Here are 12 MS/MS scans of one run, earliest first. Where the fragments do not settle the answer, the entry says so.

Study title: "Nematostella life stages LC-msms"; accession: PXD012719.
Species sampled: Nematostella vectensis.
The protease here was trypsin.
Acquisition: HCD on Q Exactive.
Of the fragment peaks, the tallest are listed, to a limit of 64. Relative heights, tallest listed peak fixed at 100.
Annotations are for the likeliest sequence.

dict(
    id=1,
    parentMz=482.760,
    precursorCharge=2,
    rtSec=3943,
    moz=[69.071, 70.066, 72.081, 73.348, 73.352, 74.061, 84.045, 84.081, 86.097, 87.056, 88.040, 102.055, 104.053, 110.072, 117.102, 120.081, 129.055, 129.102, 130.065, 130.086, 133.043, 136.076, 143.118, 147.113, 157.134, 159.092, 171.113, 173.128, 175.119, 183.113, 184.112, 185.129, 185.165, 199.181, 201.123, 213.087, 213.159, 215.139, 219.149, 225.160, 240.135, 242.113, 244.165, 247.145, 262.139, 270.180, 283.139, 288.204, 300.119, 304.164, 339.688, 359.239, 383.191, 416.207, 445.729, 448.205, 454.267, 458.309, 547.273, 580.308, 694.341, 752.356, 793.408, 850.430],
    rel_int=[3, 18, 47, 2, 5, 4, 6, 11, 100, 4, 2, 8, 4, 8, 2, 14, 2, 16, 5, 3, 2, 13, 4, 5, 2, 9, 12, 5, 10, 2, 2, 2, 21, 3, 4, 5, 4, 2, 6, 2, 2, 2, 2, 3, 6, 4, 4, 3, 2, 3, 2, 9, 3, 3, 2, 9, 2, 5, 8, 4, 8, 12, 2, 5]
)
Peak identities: 147.11 (y1); 262.14 (y2); 448.21 (y4); 547.27 (y5); 694.34 (y6); 793.41 (y7); 850.43 (y8); 171.11 (b2); 270.18 (b3); 129.10 (y1-H2O); 130.09 (y1-NH3); 143.12 (a2); 219.15 (internal-VF-CO); 247.15 (internal-VF); 304.16 (internal-GVF); 72.08 (immonium V); 84.05 (immonium E-H2O); 84.08 (immonium K-NH3); 86.10 (immonium L/I); 88.04 (immonium D); 102.06 (immonium E); 120.08 (immonium F)
Assignment: IGVFVGEDK at M+1
Conf.: 0.99

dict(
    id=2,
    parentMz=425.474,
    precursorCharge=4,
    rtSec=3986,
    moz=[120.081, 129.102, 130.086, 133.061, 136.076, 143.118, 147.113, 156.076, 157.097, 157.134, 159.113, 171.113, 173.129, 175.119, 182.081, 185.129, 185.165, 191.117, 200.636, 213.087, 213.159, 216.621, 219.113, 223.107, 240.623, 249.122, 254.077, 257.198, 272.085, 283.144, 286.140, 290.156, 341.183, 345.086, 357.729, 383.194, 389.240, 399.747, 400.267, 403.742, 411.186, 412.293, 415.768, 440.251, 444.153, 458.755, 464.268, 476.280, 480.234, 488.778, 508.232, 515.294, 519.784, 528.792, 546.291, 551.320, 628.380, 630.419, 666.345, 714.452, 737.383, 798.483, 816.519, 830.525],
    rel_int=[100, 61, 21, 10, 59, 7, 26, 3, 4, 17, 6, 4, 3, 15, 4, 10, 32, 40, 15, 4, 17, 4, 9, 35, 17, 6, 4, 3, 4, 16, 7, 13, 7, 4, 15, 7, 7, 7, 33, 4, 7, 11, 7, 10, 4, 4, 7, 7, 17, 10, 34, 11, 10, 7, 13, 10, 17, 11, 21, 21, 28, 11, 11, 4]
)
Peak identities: 147.11 (y1); 389.24 (y3); 630.42 (y5); 816.52 (y7); 488.78 (y8++); 546.29 (y9++); 508.23 (b4); 129.10 (y1-H2O); 130.09 (y1-NH3); 136.08 (immonium Y)
Assignment: MRGYVDC(cam)SVLKLEK at M+1
Conf.: 0.99

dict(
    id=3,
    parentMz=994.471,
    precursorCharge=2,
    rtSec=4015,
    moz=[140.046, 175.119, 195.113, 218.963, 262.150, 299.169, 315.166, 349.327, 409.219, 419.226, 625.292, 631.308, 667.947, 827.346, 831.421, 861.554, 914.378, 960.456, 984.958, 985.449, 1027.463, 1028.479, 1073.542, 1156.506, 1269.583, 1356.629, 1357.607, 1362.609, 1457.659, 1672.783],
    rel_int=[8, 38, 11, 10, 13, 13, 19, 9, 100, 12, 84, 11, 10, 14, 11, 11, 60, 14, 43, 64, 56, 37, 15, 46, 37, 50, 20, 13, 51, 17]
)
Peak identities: 175.12 (y1); 262.15 (y2); 409.22 (y3); 625.29 (y5); 827.35 (y7); 914.38 (y8); 1027.46 (y9); 1156.51 (y10); 1269.58 (y11); 1356.63 (y12); 1457.66 (y13); 1672.78 (y15); 315.17 (b3); 631.31 (b6); 831.42 (b8); 960.46 (b9); 1073.54 (b10); 1362.61 (b13); 984.96 (precursor-H2O++); 985.45 (precursor-NH3++)
Assignment: KGESQTSLELSSDTDFSR at M+1
Conf.: 0.99

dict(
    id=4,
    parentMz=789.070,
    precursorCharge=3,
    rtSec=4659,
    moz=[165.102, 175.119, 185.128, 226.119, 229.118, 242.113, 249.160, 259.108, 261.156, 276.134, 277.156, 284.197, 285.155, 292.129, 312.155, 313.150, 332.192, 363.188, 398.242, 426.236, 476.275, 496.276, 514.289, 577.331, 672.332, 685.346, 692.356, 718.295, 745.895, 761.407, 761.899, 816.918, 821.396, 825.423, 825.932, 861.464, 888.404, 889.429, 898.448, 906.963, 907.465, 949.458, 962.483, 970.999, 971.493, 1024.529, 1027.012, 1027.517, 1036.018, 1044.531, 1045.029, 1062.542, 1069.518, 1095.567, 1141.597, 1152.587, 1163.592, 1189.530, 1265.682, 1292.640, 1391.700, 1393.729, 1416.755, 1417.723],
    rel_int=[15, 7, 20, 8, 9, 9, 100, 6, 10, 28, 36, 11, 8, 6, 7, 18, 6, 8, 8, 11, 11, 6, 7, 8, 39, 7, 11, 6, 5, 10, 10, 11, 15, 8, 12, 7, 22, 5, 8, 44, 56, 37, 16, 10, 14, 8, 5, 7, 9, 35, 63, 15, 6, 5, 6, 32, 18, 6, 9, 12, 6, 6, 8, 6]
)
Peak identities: 261.16 (y2); 332.19 (y3); 672.33 (y6); 761.90 (y13++); 825.93 (y14++); 907.47 (y15++); 971.49 (y16++); 1045.03 (y17++); 277.16 (b2); 1417.72 (y12-H2O); 816.92 (y14-H2O++); 898.45 (y15-H2O++); 962.48 (y16-H2O++); 1036.02 (y17-H2O++); 249.16 (a2); 276.13 (internal-FQ); 292.13 (internal-QY)
Assignment: YIFQYQSDVIHK(cm)IPNEANK
Conf.: 0.35
Other candidates: other (0.65)

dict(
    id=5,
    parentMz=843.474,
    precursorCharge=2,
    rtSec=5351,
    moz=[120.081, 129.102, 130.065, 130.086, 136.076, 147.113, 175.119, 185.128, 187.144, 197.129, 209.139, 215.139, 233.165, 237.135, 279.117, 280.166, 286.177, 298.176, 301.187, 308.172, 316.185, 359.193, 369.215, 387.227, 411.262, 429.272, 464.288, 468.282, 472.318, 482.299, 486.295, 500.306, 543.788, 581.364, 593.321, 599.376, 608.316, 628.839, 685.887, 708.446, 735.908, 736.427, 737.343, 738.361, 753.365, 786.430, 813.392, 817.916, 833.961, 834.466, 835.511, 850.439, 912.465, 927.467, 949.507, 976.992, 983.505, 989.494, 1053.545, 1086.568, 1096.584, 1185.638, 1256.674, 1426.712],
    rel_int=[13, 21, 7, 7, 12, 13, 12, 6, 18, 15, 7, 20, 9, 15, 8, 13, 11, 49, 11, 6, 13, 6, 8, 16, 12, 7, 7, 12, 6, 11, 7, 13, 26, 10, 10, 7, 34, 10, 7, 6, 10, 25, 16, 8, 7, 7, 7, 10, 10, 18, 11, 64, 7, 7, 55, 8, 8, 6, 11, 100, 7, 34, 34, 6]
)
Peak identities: 175.12 (y1); 608.32 (y5); 850.44 (y7); 949.51 (y8); 1086.57 (y9); 543.79 (y9++); 1185.64 (y10); 593.32 (y10++); 1256.67 (y11); 628.84 (y11++); 735.91 (y13++); 786.43 (y14++); 215.14 (b2); 316.19 (b3); 429.27 (b4); 500.31 (b5); 599.38 (b6); 736.43 (b7); 835.51 (b8); 197.13 (b2-H2O); 298.18 (b3-H2O); 411.26 (b4-H2O); 482.30 (b5-H2O); 581.36 (b6-H2O); 187.14 (a2); 833.96 (precursor-H2O++); 834.47 (precursor-NH3++); 185.13 (internal-IA); 209.14 (internal-VH-CO); 237.14 (internal-VH); 286.18 (internal-TIA); 308.17 (internal-AVH); 120.08 (immonium F)
Assignment: LTTIAVHVLEGTQFR at M+1
Conf.: 0.99

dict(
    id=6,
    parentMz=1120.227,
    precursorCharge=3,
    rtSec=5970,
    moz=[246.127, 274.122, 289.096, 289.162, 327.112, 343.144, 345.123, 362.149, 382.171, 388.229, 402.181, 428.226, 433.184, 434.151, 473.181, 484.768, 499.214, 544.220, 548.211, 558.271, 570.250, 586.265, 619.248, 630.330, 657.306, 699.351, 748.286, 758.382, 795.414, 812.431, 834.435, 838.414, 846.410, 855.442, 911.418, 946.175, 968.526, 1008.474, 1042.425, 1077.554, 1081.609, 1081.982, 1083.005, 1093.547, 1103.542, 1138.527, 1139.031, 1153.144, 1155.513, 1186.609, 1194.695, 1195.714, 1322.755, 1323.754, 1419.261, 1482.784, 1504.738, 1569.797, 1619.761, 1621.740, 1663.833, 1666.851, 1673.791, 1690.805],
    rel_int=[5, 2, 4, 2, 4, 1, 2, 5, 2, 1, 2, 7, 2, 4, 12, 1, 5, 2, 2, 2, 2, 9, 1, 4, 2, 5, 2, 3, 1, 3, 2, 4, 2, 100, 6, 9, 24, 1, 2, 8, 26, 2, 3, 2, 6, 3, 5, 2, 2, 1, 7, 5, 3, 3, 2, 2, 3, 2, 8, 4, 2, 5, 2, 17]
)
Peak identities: 289.16 (y2); 388.23 (y3); 630.33 (y5); 758.38 (y6); 855.44 (y7); 428.23 (y7++); 968.53 (y8); 484.77 (y8++); 1081.61 (y9); 1194.70 (y10); 1322.76 (y11); 1482.78 (y12); 1569.80 (y13); 1666.85 (y14); 274.12 (b2); 434.15 (b3); 911.42 (b7); 1008.47 (b8); 1504.74 (b13); 1619.76 (b14); 1690.81 (b15); 1081.98 (b19++); 1138.53 (b20++); 838.41 (y7-NH3); 1103.54 (b9-H2O); 1673.79 (b15-NH3); 246.13 (a2); 289.10 (internal-C(cam)Q); 327.11 (internal-PSC(cam)-H2O); 345.12 (internal-PSC(cam)); 402.18 (internal-C(cam)QI); 473.18 (internal-PSC(cam)Q); 499.21 (internal-PNTAD); 570.25 (internal-PNTADA); 586.27 (internal-PSC(cam)QI); 699.35 (internal-PSC(cam)QII); 1139.03 (b20++ M+1); 1323.75 (y11 M+1)
Assignment: C(cam)IC(cam)LLNHPIPNTADAPSC(cam)QIIIPQNQVNR at M+2
Conf.: 0.99

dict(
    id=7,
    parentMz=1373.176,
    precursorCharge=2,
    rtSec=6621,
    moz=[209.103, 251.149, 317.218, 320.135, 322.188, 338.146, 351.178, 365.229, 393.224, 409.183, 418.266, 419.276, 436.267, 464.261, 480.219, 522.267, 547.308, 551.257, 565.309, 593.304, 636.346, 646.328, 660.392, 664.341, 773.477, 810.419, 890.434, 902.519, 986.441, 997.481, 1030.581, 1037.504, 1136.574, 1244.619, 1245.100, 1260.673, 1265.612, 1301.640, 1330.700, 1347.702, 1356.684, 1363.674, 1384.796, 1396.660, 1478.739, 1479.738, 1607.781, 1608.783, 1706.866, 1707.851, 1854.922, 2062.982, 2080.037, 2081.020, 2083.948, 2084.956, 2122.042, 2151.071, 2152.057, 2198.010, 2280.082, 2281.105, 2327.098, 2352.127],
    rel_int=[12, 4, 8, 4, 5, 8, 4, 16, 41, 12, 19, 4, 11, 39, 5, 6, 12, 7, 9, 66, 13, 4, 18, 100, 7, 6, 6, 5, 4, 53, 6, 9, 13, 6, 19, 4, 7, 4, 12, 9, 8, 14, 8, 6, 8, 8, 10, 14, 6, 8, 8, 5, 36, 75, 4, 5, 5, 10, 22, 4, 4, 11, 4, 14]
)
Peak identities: 317.22 (y3); 418.27 (y4); 547.31 (y5); 660.39 (y6); 773.48 (y7); 902.52 (y8); 1479.74 (y13); 1608.78 (y14); 1707.85 (y15); 1854.92 (y16); 2081.02 (y18); 2152.06 (y19); 2281.11 (y20); 2352.13 (y21); 1245.10 (y22++); 1301.64 (y23++); 393.22 (b4); 464.26 (b5); 593.30 (b6); 664.34 (b7); 890.43 (b9); 1037.50 (b10); 1136.57 (b11); 1265.61 (b12); 1396.66 (b13); 986.44 (b18++); 2084.96 (b19); 2198.01 (b20); 2327.10 (b21); 1244.62 (y11-NH3); 1330.70 (y12-H2O); 2062.98 (y18-H2O); 646.33 (b7-H2O); 365.23 (a4); 436.27 (a5); 565.31 (a6); 636.35 (a7); 1363.67 (precursor-H2O++); 209.10 (internal-HA); 251.15 (internal-IH); 320.14 (internal-HAE-H2O); 322.19 (internal-AIH); 338.15 (internal-HAE); 409.18 (internal-HAEA)
Assignment: AAIHAEAPEFVEMSTEQ(deam)EILETGIK at M+1
Conf.: 0.60
Other candidates: AAIHAEAPEFVEMSTEQEILETGIK at M+2 (0.30)

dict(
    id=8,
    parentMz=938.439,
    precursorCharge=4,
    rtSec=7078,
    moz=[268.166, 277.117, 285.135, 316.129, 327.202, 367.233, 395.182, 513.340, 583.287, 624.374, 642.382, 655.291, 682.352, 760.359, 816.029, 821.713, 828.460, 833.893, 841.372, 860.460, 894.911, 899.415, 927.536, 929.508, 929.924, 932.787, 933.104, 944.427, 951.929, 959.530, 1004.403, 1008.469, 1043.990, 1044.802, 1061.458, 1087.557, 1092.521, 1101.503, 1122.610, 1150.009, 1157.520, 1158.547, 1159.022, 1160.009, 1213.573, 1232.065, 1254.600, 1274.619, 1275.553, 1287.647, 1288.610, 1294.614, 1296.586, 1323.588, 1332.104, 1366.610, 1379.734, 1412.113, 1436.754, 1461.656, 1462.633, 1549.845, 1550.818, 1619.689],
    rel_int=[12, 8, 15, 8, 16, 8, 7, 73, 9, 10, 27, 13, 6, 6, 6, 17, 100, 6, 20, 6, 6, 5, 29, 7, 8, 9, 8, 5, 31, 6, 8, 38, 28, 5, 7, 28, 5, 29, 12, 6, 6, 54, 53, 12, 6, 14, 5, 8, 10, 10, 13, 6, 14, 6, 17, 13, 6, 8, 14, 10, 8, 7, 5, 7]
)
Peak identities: 513.34 (y5); 642.38 (y6); 828.46 (y7); 927.54 (y8); 1087.56 (y9); 1287.65 (y11); 285.14 (b2); 655.29 (b6); 841.37 (b7); 1061.46 (b9); 1275.55 (b11); 951.93 (b16++); 1008.47 (b17++); 1043.99 (b18++); 1101.50 (b19++); 1232.07 (b21++); 821.71 (b21+++); 1296.59 (b22++); 1332.10 (b23++); 1412.11 (b24++); 1461.66 (b25++); 624.37 (y6-H2O); 395.18 (b3-H2O); 1150.01 (b20-NH3++); 1323.59 (b23-NH3++); 268.17 (internal-PAV); 277.12 (internal-FE); 316.13 (internal-WE); 367.23 (internal-PAVV)
Assignment: HFQGGQWYGVDINREDIADNFEAC(cam)VWEPAVVK at M+1
Conf.: 0.99

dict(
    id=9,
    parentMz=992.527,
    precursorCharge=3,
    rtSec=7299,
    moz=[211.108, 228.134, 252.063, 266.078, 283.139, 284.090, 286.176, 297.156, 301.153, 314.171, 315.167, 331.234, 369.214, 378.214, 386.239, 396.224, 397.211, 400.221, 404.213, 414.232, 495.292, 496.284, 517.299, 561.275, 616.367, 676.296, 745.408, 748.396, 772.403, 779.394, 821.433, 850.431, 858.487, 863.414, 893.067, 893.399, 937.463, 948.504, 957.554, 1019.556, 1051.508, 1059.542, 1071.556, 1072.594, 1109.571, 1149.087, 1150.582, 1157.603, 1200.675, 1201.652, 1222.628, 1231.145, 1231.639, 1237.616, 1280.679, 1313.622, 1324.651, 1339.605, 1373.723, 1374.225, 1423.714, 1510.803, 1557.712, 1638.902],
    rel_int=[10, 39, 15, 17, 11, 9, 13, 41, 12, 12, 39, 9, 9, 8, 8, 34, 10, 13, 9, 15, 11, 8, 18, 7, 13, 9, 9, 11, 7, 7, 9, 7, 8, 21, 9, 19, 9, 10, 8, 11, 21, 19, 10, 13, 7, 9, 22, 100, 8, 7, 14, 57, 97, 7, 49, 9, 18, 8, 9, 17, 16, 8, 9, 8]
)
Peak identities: 331.23 (y3); 517.30 (y5); 616.37 (y6); 745.41 (y7); 858.49 (y8); 957.55 (y9); 1072.59 (y10); 1200.68 (y11); 1510.80 (y13); 1638.90 (y14); 1059.54 (y18++); 1157.60 (y20++); 1231.15 (y21++); 1280.68 (y22++); 1373.72 (y24++); 228.13 (b2); 315.17 (b3); 414.23 (b4); 1149.09 (y20-NH3++); 1222.63 (y21-NH3++); 211.11 (b2-NH3); 297.16 (b3-H2O); 396.22 (b4-H2O); 397.21 (b4-NH3); 495.29 (b5-H2O); 496.28 (b5-NH3); 386.24 (a4); 283.14 (internal-NSV-H2O); 286.18 (internal-SVV); 301.15 (internal-NSV); 314.17 (internal-ELA); 400.22 (internal-NSVV); 676.30 (internal-PVSYND); 1231.64 (y21++ M+1); 1374.23 (y24++ M+1)
Assignment: LNSVVFPVSYNDKFYKDVLEVGELAK at M+2
Conf.: 0.99

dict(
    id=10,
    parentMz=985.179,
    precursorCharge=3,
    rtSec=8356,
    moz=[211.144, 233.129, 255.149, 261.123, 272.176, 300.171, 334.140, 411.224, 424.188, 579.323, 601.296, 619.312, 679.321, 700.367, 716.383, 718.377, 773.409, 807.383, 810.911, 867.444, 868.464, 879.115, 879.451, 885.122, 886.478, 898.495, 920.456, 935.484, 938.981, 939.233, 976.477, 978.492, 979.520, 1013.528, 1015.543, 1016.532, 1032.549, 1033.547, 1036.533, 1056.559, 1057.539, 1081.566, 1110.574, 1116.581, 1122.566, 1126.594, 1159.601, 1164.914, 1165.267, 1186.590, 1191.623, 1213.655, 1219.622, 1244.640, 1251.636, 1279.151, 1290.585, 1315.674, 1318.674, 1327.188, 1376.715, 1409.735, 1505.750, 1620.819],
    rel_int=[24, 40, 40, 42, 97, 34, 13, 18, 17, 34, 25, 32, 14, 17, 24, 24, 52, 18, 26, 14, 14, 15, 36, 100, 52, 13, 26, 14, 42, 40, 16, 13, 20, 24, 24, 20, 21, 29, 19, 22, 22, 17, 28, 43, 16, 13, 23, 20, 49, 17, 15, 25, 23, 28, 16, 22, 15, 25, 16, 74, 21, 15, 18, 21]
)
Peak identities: 579.32 (y5); 716.38 (y6); 773.41 (y7); 886.48 (y8); 1015.54 (y9); 1116.58 (y10); 1244.64 (y11); 1315.67 (y12); 1620.82 (y15); 810.91 (y15++); 867.44 (y16++); 1056.56 (y19++); 1186.59 (y21++); 1327.19 (y24++); 885.12 (y24+++); 300.17 (b2); 978.49 (b8); 1219.62 (b10); 868.46 (y8-H2O); 979.52 (y18-NH3++); 1318.67 (y24-NH3++); 1081.57 (b19-H2O++); 1110.57 (b20-NH3++); 272.18 (a2); 211.14 (internal-LP); 411.22 (internal-PLAE); 679.32 (internal-PLAEMH)
Assignment: WLPLAEMHQILGTFAQTELGHGTFVR at M+1
Conf.: 0.99

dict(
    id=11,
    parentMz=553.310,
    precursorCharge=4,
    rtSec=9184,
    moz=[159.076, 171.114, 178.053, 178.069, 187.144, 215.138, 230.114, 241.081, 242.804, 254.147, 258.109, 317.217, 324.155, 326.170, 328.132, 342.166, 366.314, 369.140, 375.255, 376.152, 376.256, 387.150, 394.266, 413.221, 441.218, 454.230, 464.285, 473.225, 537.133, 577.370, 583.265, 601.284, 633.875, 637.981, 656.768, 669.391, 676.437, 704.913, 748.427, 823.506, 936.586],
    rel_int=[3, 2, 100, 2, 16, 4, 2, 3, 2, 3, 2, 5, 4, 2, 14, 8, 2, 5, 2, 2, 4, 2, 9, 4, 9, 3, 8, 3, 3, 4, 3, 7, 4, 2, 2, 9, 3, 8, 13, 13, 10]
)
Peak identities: 317.22 (y3); 464.29 (y4); 577.37 (y5); 676.44 (y6); 823.51 (y7); 936.59 (y8); 633.88 (y11++); 669.39 (y12++); 704.91 (y13++); 748.43 (y14++); 215.14 (b2); 473.23 (b4); 601.28 (b5); 326.17 (b3-H2O); 583.27 (b5-H2O); 187.14 (a2); 230.11 (internal-SAA); 369.14 (internal-EEQ-H2O); 387.15 (internal-EEQ)
Assignment: TLEEQISAASDKLFVLFGLK at M+1
Conf.: 0.99

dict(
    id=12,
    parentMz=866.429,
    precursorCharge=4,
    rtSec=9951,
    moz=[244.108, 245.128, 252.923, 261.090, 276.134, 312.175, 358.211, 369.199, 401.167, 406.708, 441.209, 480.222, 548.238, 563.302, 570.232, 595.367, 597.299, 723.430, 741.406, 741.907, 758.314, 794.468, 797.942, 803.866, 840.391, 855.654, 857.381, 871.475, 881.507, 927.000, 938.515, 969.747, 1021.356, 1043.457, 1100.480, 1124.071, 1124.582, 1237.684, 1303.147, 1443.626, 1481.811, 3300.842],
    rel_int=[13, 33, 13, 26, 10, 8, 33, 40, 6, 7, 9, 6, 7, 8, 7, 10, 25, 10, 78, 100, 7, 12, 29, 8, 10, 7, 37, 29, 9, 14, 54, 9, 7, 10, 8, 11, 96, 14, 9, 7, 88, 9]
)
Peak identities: 312.18 (y2); 369.20 (y3); 595.37 (y5); 723.43 (y6); 794.47 (y7); 881.51 (y8); 938.52 (y9); 1124.58 (y10); 1237.68 (y11); 1481.81 (y13); 741.41 (y13++); 797.94 (y14++); 871.48 (y15++); 1124.07 (y19++); 261.09 (b2); 758.31 (b8); 857.38 (b9); 1043.46 (b10); 1100.48 (b11); 1443.63 (b14); 927.00 (y16-NH3++); 244.11 (internal-WG); 245.13 (internal-PF); 276.13 (internal-FQ); 358.21 (internal-FLP); 401.17 (internal-GLDD); 441.21 (internal-PAGSQ); 741.91 (y13++ M+1)
Assignment: MEPAGSQGVWGLDDFQFLPFIWGSAQLIGHR at M+3
Conf.: 0.99